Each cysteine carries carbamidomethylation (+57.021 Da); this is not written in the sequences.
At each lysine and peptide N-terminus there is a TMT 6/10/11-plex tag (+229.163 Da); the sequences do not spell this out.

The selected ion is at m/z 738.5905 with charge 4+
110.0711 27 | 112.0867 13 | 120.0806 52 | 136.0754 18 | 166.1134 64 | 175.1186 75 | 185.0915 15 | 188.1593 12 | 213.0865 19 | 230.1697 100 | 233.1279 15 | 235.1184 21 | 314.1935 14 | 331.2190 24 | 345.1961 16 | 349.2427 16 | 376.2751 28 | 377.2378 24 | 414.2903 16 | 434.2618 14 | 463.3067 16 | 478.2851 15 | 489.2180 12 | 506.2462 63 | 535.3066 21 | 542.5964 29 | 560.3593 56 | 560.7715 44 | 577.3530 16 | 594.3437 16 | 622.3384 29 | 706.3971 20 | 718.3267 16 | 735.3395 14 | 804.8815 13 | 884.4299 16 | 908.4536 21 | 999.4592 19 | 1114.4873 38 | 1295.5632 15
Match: FTGSFDDDPDPHRDPYGEEVDRR (99%)
Precursor error: +0.3 ppm
Explained intensity: 75%
Cleavages seen: 11 of 22
Species: Homo sapiens
Neutral mass: 2950.333 Da
Residues the ladder does not order: F5-D6, P9-D10, P11-D14, P15-D21
Ion assignments:
175.1186  y1
331.2190  y2
166.1134  y2++
560.7715  y9++
542.5964  y13+++
377.2378  b1
478.2851  b2
535.3066  b3
622.3384  b4
884.4299  b6
999.4592  b7
1114.4873  b8
314.1935  y2-NH3
804.8815  y13-NH3++
349.2427  a1
594.3437  a4
185.0915  internal DP-CO
213.0865  internal DP
235.1184  internal PH
506.2462  internal DPHR
718.3267  internal PDPHRD
110.0711  H immonium
112.0867  R-NH3 immonium
120.0806  F immonium
136.0754  Y immonium
230.1697  tag ion

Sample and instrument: Origin (species): Homo sapiens. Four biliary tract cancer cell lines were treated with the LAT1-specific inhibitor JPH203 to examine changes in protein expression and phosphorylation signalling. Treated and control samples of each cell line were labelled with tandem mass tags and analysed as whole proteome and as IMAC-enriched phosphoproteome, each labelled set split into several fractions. Conditions of this sample: strain: KKU-213; material: biliary tract cancer cells; extract: whole proteome. Digest: trypsin. Measurements were performed with Q Exactive as the instrument.